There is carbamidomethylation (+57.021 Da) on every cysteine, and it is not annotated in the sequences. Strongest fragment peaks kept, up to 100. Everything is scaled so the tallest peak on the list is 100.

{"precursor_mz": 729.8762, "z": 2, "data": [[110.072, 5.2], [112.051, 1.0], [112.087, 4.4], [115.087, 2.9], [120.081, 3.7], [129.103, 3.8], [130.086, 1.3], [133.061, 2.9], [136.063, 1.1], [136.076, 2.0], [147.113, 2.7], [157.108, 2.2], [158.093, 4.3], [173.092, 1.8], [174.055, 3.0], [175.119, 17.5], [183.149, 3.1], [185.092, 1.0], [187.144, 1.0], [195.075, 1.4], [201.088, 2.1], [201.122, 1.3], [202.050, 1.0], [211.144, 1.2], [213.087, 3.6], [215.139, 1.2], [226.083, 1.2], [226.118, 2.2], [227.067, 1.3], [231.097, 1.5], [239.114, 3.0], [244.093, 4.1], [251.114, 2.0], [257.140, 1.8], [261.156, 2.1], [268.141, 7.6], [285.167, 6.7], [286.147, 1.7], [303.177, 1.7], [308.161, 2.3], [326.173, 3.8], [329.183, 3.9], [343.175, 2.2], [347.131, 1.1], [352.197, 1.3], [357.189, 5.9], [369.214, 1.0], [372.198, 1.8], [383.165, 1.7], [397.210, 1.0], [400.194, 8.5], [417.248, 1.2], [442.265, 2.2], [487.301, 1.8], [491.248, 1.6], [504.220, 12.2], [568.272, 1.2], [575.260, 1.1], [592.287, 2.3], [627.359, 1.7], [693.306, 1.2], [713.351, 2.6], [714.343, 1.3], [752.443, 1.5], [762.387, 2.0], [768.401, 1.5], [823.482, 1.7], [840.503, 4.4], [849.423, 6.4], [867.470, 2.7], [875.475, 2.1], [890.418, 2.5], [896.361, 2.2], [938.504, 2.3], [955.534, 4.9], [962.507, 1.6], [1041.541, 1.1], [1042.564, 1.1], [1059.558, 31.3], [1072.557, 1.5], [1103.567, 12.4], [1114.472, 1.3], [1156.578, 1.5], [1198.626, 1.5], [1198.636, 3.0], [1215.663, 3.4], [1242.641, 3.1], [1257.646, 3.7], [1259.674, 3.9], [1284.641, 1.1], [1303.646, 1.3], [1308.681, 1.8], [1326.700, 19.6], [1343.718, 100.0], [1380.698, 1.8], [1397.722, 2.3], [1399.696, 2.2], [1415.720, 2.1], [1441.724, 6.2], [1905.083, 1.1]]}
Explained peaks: 112.09 [imm(R-NH3)]; 157.11 [y1-H2O+]; 158.09 [y1-NH3+]; 175.12 [y1+]; 183.15 [int PI-CO]; 201.12 [int IS]; 211.14 [int PI]; 226.08 [b2-H2O+]; 227.07 [b2-NH3+]; 244.09 [b2+]; 285.17 [y2-H2O+]; 303.18 [y2+]; 329.18 [int SAVA]; 369.21 [int PISA]; 372.20 [a3+]; 383.17 [b3-NH3+]; 400.19 [b3+]; 504.22 [y3-NH3+]; 575.26 [y4-NH3+]; 592.29 [y4+]; 762.39 [y6+]; 768.40 [b7+]; 849.42 [y7+]; 867.47 [b8+]; 938.50 [b9+]; 962.51 [y8+]; 1041.54 [y9-H2O+]; 1059.56 [y9+]; 1156.58 [b10+]; 1198.64 [y10-NH3+]; 1215.66 [y10+]; 1284.64 [b11+]; 1326.70 [y11-NH3+]; 1343.72 [y11+]
First choice: DQRPISAVAW(diox)QR (0.90)
Theoretical neutral mass: 1457.7375 Da
Bonds covered: 11 of 11
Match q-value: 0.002
Residues whose order the peaks leave open: none

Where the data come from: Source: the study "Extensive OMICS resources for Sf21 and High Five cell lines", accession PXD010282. The study's record names Spodoptera frugiperda and Trichoplusia ni. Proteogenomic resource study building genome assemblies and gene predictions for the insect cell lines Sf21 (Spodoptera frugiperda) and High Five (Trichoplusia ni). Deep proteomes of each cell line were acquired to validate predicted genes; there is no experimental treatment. Conditions of this sample: strain: Sf21; material: cells; extract: tryptic peptides, high pH reversed-phase prefractionated; method: MaxQuant Andromeda peak list, HCD FTMS. Proteolysis: trypsin. Multiply charged fragments may be listed at their singly charged m/z, since the data were charge-deconvoluted.